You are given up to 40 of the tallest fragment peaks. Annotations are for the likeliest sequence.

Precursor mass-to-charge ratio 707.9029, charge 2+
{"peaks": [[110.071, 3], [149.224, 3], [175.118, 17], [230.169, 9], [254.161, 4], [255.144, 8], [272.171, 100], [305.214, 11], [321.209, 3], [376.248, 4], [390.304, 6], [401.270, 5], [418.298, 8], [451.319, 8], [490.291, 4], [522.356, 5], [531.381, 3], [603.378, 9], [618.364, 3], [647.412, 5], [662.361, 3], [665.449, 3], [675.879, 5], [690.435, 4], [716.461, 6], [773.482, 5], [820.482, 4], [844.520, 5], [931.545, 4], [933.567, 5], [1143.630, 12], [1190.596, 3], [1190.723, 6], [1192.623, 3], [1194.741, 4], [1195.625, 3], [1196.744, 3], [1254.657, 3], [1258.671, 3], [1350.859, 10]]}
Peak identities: y1 175.118; y2-H2O 254.161; y2-NH3 255.144; y2 272.171; intact tag 305.214; b1 376.248; b3 490.291; b4 603.378; b5 716.461; b6 773.482; b7 844.520; b8 931.545; b10 1143.630
Candidate: (+304.21)-AGGLLGASPDPR, probability 99%
Modified residues: a TMTpro tag on the N-terminus
Calculated mass: 1413.7901 Da
Protein match: Decreased expression in renal and prostate cancer protein (Derpc, P0CG14)
Protein positions: 153-164
Order taken from the database: P9-D10

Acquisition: This sample is of Mus musculus origin. Experimental condition: strain: C57BL/6J; genotype: wild type; mixed in run: ages 6, 15, 24 and 30 months. Proteins were digested with trypsin. Instrument = Orbitrap Fusion Lumos.